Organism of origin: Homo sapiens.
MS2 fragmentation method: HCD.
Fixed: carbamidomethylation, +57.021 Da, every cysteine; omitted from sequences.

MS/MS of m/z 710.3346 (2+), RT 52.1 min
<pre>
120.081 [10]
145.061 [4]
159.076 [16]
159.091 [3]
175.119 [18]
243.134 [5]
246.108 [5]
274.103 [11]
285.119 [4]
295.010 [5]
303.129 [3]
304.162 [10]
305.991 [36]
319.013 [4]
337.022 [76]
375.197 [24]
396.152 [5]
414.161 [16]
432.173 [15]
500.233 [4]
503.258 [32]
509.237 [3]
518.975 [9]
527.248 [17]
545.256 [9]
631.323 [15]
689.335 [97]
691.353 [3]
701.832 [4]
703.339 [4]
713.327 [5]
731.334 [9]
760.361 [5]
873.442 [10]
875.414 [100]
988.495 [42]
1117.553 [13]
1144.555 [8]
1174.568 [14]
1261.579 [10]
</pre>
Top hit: TGSGELWWQAER (confident)
Modified residues: none; Backbone bonds with an ion: 10 of 11; Precursor neutral mass: 1418.655 Da
Peaks accounted for:
m/z 145.061: internal-GS
m/z 159.076: b2
m/z 159.091: imm. W
m/z 175.119: y1
m/z 243.134: internal-EL
m/z 246.108: b3
m/z 274.103: internal-SGE
m/z 285.119: b4-H2O
m/z 303.129: b4
m/z 304.162: y2
m/z 375.197: y3
m/z 414.161: b5-H2O
m/z 432.173: b5
m/z 503.258: y4
m/z 527.248: b6-H2O
m/z 545.256: b6
m/z 689.335: y5
m/z 703.339: a7
m/z 713.327: b7-H2O
m/z 731.334: b7
m/z 875.414: y6
m/z 988.495: y7
m/z 1117.553: y8
m/z 1174.568: y9
m/z 1261.579: y10